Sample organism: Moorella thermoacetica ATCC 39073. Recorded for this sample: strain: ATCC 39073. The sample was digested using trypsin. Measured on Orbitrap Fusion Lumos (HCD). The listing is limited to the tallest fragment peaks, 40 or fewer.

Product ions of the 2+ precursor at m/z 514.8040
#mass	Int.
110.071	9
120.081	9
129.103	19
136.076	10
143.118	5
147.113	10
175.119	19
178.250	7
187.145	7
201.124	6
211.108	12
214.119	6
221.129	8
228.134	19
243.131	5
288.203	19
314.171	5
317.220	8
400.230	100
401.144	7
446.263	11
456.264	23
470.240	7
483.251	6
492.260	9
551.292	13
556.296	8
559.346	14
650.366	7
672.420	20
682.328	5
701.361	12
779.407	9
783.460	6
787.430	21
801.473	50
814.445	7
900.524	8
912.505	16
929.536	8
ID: VQEIIEAVK - 99%
Modifications: none
Elemental formula: C46H81N11O15
Calculated monoisotopic mass: 1027.5914 Da
Error: +2.0 ppm
Share of listed intensity explained: 37%
Bonds covered: 6 of 8
Measured neutral mass: 1027.593 Da
Order not fixed by the main ion series: E3-I4, A7-V8
Peak annotations:
| m/z | ion |
|---|---|
| 147.11 | y1 |
| 317.22 | y3 |
| 446.26 | y4 |
| 559.35 | y5 |
| 801.47 | y7 |
| 929.54 | y8 |
| 228.13 | b2 |
| 129.10 | y1-H2O |
| 783.46 | y7-H2O |
| 912.51 | y8-NH3 |
| 456.26 | y8-H2O^2 |
| 211.11 | b2-NH3 |
| 314.17 | IEA internal |